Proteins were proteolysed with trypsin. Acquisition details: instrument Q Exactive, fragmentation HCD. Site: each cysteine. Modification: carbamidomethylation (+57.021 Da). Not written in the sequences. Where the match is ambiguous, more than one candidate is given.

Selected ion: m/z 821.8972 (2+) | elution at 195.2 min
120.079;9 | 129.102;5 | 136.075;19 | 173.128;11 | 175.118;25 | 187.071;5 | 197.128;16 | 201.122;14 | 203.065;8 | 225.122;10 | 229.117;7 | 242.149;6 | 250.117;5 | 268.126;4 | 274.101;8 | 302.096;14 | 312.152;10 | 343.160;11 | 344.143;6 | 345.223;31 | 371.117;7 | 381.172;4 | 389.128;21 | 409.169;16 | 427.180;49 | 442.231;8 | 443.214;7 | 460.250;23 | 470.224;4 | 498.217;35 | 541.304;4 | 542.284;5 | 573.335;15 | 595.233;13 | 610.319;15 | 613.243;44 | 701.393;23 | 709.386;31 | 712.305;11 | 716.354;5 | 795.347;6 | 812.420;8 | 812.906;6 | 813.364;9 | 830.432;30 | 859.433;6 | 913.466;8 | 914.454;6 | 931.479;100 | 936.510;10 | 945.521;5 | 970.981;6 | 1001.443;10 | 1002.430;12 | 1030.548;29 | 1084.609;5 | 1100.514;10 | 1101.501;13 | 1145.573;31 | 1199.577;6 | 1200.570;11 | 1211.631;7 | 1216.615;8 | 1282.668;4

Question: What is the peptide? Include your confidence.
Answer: [-17.0265]-QLSDADVTEQIDGLR (near certain)

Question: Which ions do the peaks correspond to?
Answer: {"175.12": "y1+", "345.22": "y3+", "460.25": "y4+", "573.34": "y5+", "701.39": "y6+", "830.43": "y7+", "931.48": "y8+", "1030.55": "y9+", "1145.57": "y10+", "1216.62": "y11+", "225.12": "b2+", "312.15": "b3+", "427.18": "b4+", "498.22": "b5+", "613.24": "b6+", "712.31": "b7+", "813.36": "b8+", "812.42": "y7-H2O+", "913.47": "y8-H2O+", "914.45": "y8-NH3+", "1199.58": "y11-NH3+", "409.17": "b4-H2O+", "595.23": "b6-H2O+", "795.35": "b8-H2O+", "197.13": "a2+", "470.22": "a5+", "173.13": "LS-CO internal", "187.07": "DA internal", "201.12": "LS internal", "203.07": "SD internal", "229.12": "ID internal", "242.15": "QI internal", "274.10": "SDA internal", "302.10": "DAD internal", "389.13": "SDAD internal"}

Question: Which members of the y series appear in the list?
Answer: y1, y3, y4, y5, y6, y7, y8, y9, y10 and y11.

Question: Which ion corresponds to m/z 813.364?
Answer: You are looking at b8+ at m/z 813.364, which corresponds to the first 8 residues (QLSDADVT), charge 1+.

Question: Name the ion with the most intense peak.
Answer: The signal at m/z 931.479 is annotated y8+: the last 8 residues (TEQIDGLR), charge 1+.